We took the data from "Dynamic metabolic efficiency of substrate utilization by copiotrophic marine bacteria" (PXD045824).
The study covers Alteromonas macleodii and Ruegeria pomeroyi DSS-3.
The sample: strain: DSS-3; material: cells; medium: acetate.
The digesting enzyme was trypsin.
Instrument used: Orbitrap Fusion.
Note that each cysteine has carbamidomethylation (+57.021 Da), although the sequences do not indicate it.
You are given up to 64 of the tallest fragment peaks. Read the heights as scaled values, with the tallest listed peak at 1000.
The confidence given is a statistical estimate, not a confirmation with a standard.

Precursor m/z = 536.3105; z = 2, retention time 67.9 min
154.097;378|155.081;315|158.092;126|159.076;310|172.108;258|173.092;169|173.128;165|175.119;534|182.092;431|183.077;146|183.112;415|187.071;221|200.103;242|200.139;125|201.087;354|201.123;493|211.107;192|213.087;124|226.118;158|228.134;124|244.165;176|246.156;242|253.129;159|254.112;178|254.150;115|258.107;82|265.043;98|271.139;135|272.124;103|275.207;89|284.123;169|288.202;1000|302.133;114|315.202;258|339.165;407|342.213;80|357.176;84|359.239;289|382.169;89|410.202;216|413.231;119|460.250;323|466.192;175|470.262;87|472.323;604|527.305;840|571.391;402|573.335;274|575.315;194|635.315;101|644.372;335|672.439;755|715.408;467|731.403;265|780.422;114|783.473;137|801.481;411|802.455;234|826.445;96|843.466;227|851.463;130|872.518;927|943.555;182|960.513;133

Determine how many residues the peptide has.
It contains 10 residues.

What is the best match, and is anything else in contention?
QAAETVLLAR (confidence 0.99)

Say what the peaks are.
872.518: y_8 | 527.305: precursor-H2O(2+) | 672.439: y_6 | 472.323: y_4 | 175.119: y_1 | 201.123: internal-TV | 182.092: b_2-H2O | 183.112: internal-TV-H2O | 801.481: y_7 | 571.391: y_5 | 201.087: internal-AE | 359.239: y_3 | 172.108: a_2 | 200.103: b_2 | 246.156: y_2 | 943.555: y_9 | 254.112: b_3-NH3 | 284.123: internal-AET-H2O | 173.092: internal-AE-CO | 173.128: internal-TV-CO | 253.129: b_3-H2O | 183.077: b_2-NH3 | 783.473: y_7-H2O | 271.139: b_3 | 158.092: y_1-NH3 | 302.133: internal-AET | 272.124: internal-AAE | 382.169: b_4-H2O | 342.213: y_3-NH3